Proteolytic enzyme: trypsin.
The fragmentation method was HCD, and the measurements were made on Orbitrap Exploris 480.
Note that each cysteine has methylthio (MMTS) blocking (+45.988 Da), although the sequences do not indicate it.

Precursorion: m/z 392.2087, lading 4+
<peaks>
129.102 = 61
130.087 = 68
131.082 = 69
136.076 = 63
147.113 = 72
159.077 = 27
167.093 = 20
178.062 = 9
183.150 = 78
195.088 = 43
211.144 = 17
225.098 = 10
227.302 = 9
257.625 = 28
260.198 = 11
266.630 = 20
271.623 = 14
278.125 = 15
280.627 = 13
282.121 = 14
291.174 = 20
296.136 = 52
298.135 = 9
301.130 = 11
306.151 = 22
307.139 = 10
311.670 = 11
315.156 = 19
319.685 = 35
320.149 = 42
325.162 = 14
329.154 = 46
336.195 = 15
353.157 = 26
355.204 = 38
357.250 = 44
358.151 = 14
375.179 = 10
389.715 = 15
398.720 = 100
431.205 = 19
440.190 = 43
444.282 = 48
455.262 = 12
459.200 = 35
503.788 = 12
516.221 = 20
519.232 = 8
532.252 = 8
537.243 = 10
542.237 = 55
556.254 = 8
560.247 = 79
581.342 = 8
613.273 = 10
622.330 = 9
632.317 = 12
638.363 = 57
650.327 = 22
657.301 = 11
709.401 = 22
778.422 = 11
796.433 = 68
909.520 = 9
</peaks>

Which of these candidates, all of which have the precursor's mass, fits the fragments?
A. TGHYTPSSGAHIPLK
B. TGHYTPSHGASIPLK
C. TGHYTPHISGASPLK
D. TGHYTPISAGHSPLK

Candidate D. Tally of matched b and y ions: 14 for A, 14 for B, 15 for C and 23 for D.

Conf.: confident
Marked peaks:
ion	m/z
y1 +K	147.113
y2 +L	260.198
y3 +P	357.250
y4 +S	444.282
y5 +H	581.342
y5^2+	291.174
y6 +G	638.363
y6^2+	319.685
y7 +A	709.401
y7^2+	355.204
y8 +S	796.433
y8^2+	398.720
y9 +I	909.520
y9^2+	455.262
y10^2+ +P	503.788
y10^3+	336.195
b2 +TG	159.077
b3 +H	296.136
b4 +Y	459.200
b5 +T	560.247
b5^2+	280.627
b6 +P	657.301
b6^2+	329.154
y1-H2O	129.102
y1-NH3	130.087
y8-H2O	778.422
y8-H2O^2+	389.715
b3-H2O	278.125
b5-H2O	542.237
b5-H2O^2+	271.623
b6-H2O^2+	320.149
a2	131.082
a4	431.205
a5	532.252
GH-CO internal	167.093
PI-CO internal	183.150
GH internal	195.088
PI internal	211.144
HS internal	225.098
GHS internal	282.121
HY internal	301.130
SAGH internal	353.157
GHY internal	358.151
immonium Y	136.076